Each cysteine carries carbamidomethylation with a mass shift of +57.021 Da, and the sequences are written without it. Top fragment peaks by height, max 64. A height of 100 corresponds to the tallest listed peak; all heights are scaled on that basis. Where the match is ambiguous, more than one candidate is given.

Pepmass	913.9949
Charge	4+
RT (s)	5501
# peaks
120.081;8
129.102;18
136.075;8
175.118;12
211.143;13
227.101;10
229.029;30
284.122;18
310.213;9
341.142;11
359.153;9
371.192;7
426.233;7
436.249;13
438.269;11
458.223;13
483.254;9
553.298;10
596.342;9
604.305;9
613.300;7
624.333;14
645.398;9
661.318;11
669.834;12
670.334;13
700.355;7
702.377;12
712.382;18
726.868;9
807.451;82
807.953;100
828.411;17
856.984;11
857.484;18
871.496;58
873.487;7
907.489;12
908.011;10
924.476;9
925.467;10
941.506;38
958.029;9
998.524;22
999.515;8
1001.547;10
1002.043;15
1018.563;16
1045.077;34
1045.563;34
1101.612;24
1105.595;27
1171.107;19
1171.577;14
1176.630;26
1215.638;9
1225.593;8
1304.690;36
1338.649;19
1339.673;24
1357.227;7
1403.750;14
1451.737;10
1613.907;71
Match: IKQESNQIGPEGGILSSTTVPLVQASFPEGALTKR (prob. 99%)
Molecular formula: C160H266N44O53
Calculated monoisotopic mass: 3651.9472 Da
Error: +0.9 ppm
Cleavages seen: 19 of 34
Protein match: Ankyrin-3 (ANK3, Q12955)
Location: 1140-1174
Organism: Homo sapiens
Precursor neutral mass: 3651.950 Da
Fragment annotation: 120.08 [imm F]; 175.12 [y1]; 211.14 [internal-PL]; 227.10 [internal-PE]; 284.12 [internal-GPE]; 310.21 [internal-VPL]; 341.14 [internal-GPEG]; 371.19 [internal-EGAL]; 436.25 [y8(2+)]; 438.27 [internal-PLVQ]; 553.30 [y10(2+)]; 604.31 [b11-17(2+)]; 645.40 [y6]; 661.32 [b13-17(2+)]; 669.83 [b13(2+)]; 670.33 [b13(2+)+i]; 700.36 [b6]; 702.38 [y13(2+)]; 807.45 [y15(2+)]; 807.95 [y15(2+)+i]; 828.41 [b7]; 856.98 [y16(2+)]; 857.48 [y16(2+)+i]; 871.50 [y8]; 924.48 [b8-17]; 941.51 [b8]; 958.03 [y18(2+)]; 998.52 [b9]; 1001.55 [y19(2+)]; 1002.04 [y19(2+)+i]; 1018.56 [y9]; 1045.08 [y20(2+)]; 1101.61 [y21(2+)]; 1105.60 [y10]; 1176.63 [y11]; 1304.69 [y12]; 1338.65 [b13]; 1403.75 [y13]; 1451.74 [b14]; 1613.91 [y15]

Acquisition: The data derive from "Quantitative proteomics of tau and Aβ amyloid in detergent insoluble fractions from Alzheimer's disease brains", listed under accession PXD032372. The sample material stems from Homo sapiens. Recorded for this sample: material: frontal cortex; clinical group: Alzheimer's disease. The protease used was trypsin. Tandem mass spectra were obtained on Orbitrap Eclipse by means of HCD fragmentation.